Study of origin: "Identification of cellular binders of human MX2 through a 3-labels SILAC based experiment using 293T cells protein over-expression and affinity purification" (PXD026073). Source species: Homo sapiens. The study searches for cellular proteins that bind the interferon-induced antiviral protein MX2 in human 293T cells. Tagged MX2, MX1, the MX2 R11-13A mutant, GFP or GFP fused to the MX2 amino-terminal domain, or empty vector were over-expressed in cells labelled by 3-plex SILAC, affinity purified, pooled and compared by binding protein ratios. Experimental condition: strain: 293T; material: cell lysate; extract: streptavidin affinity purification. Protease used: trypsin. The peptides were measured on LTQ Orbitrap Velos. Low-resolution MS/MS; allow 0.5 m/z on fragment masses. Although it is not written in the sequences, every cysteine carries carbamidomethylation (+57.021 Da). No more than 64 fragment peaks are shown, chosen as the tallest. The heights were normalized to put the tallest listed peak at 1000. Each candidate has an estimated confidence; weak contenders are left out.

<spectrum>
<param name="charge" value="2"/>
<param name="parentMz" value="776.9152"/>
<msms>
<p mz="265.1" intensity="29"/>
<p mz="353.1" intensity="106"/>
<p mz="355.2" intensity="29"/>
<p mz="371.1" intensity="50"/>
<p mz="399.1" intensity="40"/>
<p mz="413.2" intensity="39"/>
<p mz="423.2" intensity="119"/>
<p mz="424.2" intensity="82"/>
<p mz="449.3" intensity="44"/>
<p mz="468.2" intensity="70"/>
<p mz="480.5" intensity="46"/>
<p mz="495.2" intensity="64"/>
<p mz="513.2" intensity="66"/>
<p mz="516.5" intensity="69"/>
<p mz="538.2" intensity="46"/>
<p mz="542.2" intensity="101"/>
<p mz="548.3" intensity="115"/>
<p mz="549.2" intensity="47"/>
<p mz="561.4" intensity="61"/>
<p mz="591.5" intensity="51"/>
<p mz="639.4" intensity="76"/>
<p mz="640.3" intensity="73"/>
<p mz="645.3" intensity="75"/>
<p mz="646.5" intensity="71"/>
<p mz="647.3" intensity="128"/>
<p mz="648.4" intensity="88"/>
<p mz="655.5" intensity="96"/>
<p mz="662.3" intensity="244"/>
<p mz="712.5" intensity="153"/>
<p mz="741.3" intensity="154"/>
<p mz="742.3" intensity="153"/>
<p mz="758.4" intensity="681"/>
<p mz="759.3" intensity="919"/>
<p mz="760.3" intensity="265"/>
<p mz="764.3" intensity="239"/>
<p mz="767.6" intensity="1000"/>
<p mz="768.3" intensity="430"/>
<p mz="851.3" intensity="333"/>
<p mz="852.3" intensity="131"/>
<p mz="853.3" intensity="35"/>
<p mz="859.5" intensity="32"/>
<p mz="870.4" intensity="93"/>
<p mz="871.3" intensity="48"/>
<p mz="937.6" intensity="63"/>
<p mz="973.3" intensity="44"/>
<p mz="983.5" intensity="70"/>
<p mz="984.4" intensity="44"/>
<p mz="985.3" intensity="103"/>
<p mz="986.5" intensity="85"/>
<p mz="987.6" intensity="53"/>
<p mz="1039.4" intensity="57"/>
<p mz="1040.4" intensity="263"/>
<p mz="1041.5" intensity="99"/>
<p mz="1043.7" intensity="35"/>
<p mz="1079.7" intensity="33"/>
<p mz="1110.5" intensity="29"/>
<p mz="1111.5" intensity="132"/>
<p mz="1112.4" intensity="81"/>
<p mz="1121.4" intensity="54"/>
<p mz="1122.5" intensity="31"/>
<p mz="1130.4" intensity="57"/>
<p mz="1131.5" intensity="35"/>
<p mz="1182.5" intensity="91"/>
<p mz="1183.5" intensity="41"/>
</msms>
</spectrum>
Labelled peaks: 423.2: y3, 538.2: y4, 764.3: y6, 851.3: y7, 983.5: y8, 1040.4: y9, 1111.5: y10, 1182.5: y11, 712.5: y13^2, 371.1: b3, 513.2: b5, 1130.4: b11, 353.1: b3-H2O, 495.2: b5-H2O, 542.2: a6, 767.6: p-H2O^2, 852.3: y7 M+1, 984.4: y8 M+1, 1041.5: y9 M+1, 1131.5: b11 M+1, 1183.5: y11 M+1
Candidate: ELQAAGK[Label:2H(4)]SPEDLER[Label:13C(6)] (99%)
PTMs: a SILAC label on K7 and a heavy SILAC label on R14 | Share of listed intensity explained: 39% | Bond coverage: 9 of 13 | Source protein: Glucose-6-phosphate isomerase (GPI, P06744) | Residues: 448-461 | Organism: Homo sapiens | Neutral mass: 1551.816 Da | Residues whose order the peaks leave open: L2-Q3, P9-E10, L12-R14